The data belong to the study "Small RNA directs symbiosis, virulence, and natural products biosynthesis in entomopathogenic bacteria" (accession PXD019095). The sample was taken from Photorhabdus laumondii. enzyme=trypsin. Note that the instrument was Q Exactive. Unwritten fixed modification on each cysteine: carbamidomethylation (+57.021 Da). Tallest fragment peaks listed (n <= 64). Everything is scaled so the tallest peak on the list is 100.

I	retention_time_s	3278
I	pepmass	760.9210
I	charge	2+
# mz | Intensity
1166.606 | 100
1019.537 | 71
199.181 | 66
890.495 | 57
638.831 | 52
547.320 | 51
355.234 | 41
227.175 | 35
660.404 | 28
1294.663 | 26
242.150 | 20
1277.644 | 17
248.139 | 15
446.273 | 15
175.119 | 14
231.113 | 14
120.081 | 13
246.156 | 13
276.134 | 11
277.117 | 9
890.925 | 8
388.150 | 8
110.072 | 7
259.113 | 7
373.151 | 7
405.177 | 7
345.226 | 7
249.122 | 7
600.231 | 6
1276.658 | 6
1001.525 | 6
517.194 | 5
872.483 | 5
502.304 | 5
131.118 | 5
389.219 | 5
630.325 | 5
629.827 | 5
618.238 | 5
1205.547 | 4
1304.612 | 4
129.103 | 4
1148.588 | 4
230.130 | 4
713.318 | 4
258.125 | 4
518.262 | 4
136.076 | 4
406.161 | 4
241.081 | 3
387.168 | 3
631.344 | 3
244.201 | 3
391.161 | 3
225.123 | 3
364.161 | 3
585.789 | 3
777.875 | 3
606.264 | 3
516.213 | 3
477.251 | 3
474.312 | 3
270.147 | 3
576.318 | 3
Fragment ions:
- y1, 175.119
- y2, 246.156
- y3, 345.226
- y4, 446.273
- y5, 547.320
- y6, 660.404
- y8, 890.495
- y9, 1019.537
- y10, 1166.606
- y11, 1294.663
- b2, 227.175
- b3, 355.234
- b4, 502.304
- b5, 631.344
- y8-H2O, 872.483
- y9-H2O, 1001.525
- y10-H2O, 1148.588
- y11-H2O, 1276.658
- y11-NH3, 1277.644
- y11-H2O++, 638.831
- a2, 199.181
- a4, 474.312
- internal LQ, 242.150
- internal QF-CO, 248.139
- internal FE-CO, 249.122
- internal FE-H2O, 259.113
- internal QF, 276.134
- internal FE, 277.117
- internal QFE-H2O, 387.168
- internal FEE-H2O, 388.150
- internal LQF, 389.219
- internal QFE, 405.177
- internal FEE, 406.161
- internal LQFE, 518.262
- immonium F, 120.081
Call: LLQFEETITTVAR
Probability correct: 99%
Molecular formula: C68H113N17O22; Theoretical neutral mass: 1519.8246 Da; Error: +1.9 ppm; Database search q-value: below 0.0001; Organism: Photorhabdus laumondii; Residues whose order the peaks leave open: E6-T7